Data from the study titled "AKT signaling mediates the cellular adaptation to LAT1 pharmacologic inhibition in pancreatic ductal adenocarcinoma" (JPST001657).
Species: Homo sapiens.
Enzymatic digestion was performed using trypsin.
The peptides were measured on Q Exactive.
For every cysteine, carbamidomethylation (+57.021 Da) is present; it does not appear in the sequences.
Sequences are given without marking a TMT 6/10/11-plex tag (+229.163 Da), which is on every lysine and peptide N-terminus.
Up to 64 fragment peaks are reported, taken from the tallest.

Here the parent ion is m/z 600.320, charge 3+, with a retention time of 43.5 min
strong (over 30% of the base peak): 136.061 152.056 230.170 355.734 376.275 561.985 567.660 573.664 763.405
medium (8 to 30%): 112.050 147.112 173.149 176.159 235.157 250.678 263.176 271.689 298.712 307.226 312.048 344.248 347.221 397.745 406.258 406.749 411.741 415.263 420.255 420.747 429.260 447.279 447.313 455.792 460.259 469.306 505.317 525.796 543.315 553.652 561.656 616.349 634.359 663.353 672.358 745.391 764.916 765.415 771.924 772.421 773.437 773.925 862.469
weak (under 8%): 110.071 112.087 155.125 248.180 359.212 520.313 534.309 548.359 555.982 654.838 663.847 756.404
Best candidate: RRVS(+79.97)EVEEEK (confidence 99%)
Modifications: phosphorylation on S4
Elemental formula: C67[13C]8H130N19[15N]2O27P
Share of listed intensity explained: 37%
Protein's organism: Homo sapiens
Peak assignments: {"376.275": "y1+", "505.317": "y2+", "634.359": "y3+", "763.405": "y4+", "862.469": "y5+", "271.689": "b2++", "616.349": "y3-H2O+", "745.391": "y4-H2O+", "263.176": "b2-NH3++", "355.734": "b4-H3PO4++", "420.255": "b5-H3PO4++", "534.309": "b7-H3PO4++", "663.353": "b9-H3PO4++", "567.660": "parent-H3PO4+++", "112.087": "immonium R-NH3", "230.170": "cleaved tag"}